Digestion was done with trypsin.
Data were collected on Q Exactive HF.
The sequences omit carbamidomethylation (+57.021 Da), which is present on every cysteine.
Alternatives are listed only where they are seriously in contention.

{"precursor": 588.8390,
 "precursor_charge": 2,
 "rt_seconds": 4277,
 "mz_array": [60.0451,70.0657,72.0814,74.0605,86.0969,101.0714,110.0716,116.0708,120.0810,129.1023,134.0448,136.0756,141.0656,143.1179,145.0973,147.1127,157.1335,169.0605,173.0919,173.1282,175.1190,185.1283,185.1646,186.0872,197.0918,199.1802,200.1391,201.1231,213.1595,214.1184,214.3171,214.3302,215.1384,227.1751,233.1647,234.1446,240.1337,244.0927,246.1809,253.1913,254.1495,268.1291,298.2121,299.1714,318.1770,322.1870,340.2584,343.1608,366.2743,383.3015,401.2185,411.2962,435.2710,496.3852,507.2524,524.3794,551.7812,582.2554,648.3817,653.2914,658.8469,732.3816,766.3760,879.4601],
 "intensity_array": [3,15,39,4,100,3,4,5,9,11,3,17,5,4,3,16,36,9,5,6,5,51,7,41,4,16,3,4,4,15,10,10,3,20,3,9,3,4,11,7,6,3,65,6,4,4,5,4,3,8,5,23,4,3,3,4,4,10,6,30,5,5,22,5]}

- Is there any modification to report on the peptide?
  Yes. Mods: oxidation on M8.

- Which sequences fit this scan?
  ALLLLANM(ox)SSK
Reliability: 99%
Could also be: none in contention

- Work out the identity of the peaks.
  60.0451 (immonium S), 86.0969 (immonium L/I), 129.1023 (y1-18), 147.1127 (y1), 157.1335 (a2), 185.1283 (b2), 186.0872 (internal AN), 199.1802 (internal LL-28), 227.1751 (internal LL), 234.1446 (y2), 298.2121 (b3), 299.1714 (internal LAN), 340.2584 (internal LLL), 383.3015 (a4), 411.2962 (b4), 496.3852 (a5), 524.3794 (b5), 582.2554 (y5), 653.2914 (y6), 766.3760 (y7), 879.4601 (y8)

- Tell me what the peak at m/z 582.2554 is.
  It is y5 at m/z 582.2554: the last 5 residues (NMSSK), charge 1+.

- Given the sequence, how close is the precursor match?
  That is an error of +4.3 ppm, since the calculated m/z is 588.8365.

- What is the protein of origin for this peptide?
  Orotidine 5'-phosphate decarboxylase (CNAG_04961, J9VIF2), residues 146 to 156.